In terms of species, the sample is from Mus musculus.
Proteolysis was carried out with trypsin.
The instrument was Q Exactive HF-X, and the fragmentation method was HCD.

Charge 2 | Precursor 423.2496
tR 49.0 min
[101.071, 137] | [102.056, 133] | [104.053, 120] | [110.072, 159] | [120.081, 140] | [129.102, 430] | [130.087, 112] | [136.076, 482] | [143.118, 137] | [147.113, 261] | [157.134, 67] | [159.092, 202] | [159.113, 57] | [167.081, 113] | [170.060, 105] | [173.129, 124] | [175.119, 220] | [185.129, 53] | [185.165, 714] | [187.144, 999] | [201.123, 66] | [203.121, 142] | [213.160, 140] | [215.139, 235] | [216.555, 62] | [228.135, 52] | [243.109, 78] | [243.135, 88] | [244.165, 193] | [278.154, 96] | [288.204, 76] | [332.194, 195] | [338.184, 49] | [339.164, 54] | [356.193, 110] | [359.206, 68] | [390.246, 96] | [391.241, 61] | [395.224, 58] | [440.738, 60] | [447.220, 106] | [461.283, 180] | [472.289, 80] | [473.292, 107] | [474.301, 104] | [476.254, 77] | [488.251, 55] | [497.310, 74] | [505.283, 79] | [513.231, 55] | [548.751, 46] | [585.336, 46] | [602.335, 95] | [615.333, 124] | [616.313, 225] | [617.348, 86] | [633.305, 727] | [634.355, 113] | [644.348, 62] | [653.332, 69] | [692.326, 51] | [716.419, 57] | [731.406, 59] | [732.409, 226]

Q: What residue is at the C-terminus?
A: K, lysine.

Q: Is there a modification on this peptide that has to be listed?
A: No, none.

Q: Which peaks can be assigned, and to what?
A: 101.071: imm. Q, 104.053: imm. M, 129.102: y1-18, 130.087: y1-17, 147.113: y1, 185.165: a2, 213.160: b2, 278.154: y2, 356.193: int(QNI), 391.241: y3, 488.251: y4-17, 505.283: y4, 616.313: y5-17, 732.409: y6

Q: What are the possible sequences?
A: LVQNIMK [almost certain, 99%]